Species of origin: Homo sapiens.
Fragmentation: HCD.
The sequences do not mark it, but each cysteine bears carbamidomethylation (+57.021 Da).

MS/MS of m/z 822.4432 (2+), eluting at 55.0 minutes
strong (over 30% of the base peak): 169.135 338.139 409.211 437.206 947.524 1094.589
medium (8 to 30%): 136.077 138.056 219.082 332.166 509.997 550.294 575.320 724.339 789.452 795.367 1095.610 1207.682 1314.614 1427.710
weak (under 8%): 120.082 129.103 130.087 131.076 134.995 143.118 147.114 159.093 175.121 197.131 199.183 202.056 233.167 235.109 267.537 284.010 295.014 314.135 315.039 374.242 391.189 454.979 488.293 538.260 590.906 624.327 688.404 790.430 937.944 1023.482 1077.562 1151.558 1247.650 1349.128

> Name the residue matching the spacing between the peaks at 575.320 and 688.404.
The two peaks differ by 113.084; this matches leucine or isoleucine (L/I), residue mass 113.084.

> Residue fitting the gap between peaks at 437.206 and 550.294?
The peaks are 113.088 apart, matching leucine or isoleucine (L/I) with residue mass 113.084.

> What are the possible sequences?
[-17.0265]-QEPVLFGTTISNNIK
Assignment confidence: 99%

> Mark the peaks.
437.206 (b4), 947.524 (y9), 1094.589 (y10), 169.135 (PV-CO internal), 338.139 (b3), 409.211 (a4), 550.294 (b5), 1207.682 (y11), 789.452 (y7), 575.320 (y5), 147.114 (y1), 129.103 (y1-H2O), 488.293 (y4), 1077.562 (y10-NH3), 120.082 (F immonium), 688.404 (y6), 197.131 (PV internal), 374.242 (y3), 130.087 (y1-NH3)
Probably mixed in: AM[+15.9949]LYQDIAWFDEK (2+), giving 219.082 (b2), 332.166 (b3), 391.189 (y3), 538.260 (y4), 724.339 (y5), 1023.482 (y8), 1314.614 (y10)